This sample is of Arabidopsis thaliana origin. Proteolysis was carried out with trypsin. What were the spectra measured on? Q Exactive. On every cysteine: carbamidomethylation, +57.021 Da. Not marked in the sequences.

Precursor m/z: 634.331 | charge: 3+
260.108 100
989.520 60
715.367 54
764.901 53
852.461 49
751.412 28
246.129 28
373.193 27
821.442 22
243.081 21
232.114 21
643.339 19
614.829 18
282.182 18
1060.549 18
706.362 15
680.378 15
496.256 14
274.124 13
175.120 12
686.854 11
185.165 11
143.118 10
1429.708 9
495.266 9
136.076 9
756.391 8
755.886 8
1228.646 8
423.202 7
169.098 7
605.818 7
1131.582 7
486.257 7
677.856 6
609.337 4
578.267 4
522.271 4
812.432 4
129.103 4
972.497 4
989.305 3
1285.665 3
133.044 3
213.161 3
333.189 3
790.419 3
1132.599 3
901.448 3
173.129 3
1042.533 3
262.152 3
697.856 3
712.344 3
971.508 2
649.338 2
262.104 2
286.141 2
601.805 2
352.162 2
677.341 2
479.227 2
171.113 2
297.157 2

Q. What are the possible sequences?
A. VCIVGSGPAAHTAAIYASR, probability 0.99

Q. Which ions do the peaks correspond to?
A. 175.120 y1, 262.152 y2, 333.189 y3, 496.256 y4, 609.337 y5, 680.378 y6, 751.412 y7, 852.461 y8, 989.520 y9, 495.266 y9^2, 1060.549 y10, 1131.582 y11, 1228.646 y12, 614.829 y12^2, 1285.665 y13, 643.339 y13^2, 686.854 y14^2, 1429.708 y15, 715.367 y15^2, 764.901 y16^2, 821.442 y17^2, 901.448 y18^2, 260.108 b2, 373.193 b3, 479.227 y4-17, 971.508 y9-18, 972.497 y9-17, 486.257 y9-18^2, 1042.533 y10-18, 522.271 y10-17^2, 605.818 y12-18^2, 677.856 y14-18^2, 706.362 y15-18^2, 755.886 y16-18^2, 756.391 y16-17^2, 812.432 y17-18^2, 232.114 a2, 169.098 PA internal, 185.165 IV-28 internal, 213.161 IV internal, 246.129 CI-28 internal, 274.124 CI internal, 297.157 GPAA internal, 133.044 immonium C(cam), 136.076 immonium Y

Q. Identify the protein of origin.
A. Thioredoxin reductase 2 (NTR2, Q39242), residues 61 to 79 (other genes whose proteins hold it: 5).

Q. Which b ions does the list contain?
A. b2 and b3.